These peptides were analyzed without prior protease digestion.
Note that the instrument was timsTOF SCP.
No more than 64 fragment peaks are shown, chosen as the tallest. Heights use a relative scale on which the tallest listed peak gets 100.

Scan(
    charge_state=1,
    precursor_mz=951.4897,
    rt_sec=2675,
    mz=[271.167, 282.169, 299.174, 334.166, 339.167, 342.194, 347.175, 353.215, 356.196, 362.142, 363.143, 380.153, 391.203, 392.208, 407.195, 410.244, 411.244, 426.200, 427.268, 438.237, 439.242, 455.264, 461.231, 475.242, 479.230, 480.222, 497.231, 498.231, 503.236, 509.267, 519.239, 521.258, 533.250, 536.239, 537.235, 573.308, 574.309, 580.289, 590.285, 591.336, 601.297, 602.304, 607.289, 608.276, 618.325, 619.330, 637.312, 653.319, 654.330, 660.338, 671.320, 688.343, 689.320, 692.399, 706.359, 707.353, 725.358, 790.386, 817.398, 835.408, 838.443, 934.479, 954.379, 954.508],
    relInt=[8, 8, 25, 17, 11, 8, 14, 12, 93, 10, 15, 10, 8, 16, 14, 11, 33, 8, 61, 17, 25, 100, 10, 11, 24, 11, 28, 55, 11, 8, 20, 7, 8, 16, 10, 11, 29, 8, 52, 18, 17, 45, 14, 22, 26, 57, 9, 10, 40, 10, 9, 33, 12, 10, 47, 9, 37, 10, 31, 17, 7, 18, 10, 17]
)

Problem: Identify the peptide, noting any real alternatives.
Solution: NLAGVYSEV
Confidence: almost certain

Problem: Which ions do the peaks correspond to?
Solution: b3 = 299.17 | y3 = 334.17 | b4-NH3 = 339.17 | b4 = 356.20 | internal YSE-H2O = 362.14 | internal YSE = 380.15 | internal AGVY = 391.20 | internal GVYS = 407.20 | a5 = 427.27 | b5-NH3 = 438.24 | b5 = 455.26 | y4 = 497.23 | b6-NH3 = 601.30 | b6 = 618.33 | y6 = 653.32 | b7-NH3 = 688.34 | y7-H2O = 706.36 | y7-H2O isotope = 707.35